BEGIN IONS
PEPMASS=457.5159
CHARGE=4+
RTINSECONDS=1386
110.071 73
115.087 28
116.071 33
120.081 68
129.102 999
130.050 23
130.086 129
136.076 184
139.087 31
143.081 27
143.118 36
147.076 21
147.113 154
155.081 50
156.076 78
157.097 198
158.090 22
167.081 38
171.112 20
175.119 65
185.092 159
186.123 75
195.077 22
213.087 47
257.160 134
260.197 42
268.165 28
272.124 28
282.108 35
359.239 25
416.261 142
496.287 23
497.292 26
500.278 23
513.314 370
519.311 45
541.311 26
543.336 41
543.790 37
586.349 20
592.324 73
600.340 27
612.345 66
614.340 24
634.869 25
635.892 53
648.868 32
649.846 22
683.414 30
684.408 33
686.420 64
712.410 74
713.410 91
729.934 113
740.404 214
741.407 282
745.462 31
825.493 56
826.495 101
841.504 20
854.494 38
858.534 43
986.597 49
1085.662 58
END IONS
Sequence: GVDPSTGKVQLTRDIIK
How sure: very strong
Could also be: none in contention
Mods: none | Chemical formula: C79H139N23O26 | Bonds covered: 12 of 16 | Protein: Synaptotagmin-11 (SYT11, Q9BT88) | Protein positions: 267-283 | Taxon: Homo sapiens | Stretches of unproven order: G1-V2, G7-K8, R13-I15
Explained peaks: 129.10 is a2 | 130.09 is y1-NH3 | 139.09 is b2-H2O | 147.11 is y1 | 157.10 is b2 | 167.08 is int PS-H2O | 185.09 is int PS | 186.12 is int GK | 213.09 is int DP | 260.20 is y2 | 272.12 is b3 | 519.31 is y14+++ | 543.34 is y9++ | 592.32 is b12++ | 635.89 is y11++ | 686.42 is y12++ | 729.93 is y13++ | 745.46 is y6 | 841.50 is y7-NH3 | 858.53 is y7 | 986.60 is y8 | 1085.66 is y9
Likely also present: LREAAAAGLPGLAR (3+), giving 175.12 is y1 | 359.24 is y3 | 416.26 is y4 | 513.31 is y5 | 541.31 is b5 | 612.35 is b6 | 683.41 is y7 | 740.40 is b8 | 825.49 is y9

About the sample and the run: Sampled organism(s): Homo sapiens. Sample conditions: strain: EBV-transformed B-lymphoblastoid cell line; material: cells; medium: RPMI with 10% fetal calf serum; extract: HLA-DQ bound peptides, anti-DQ affinity purification and acid elution; method: nano-LC C18, Q Exactive data-dependent acquisition, positive mode. The peptide ions were fragmented by HCD.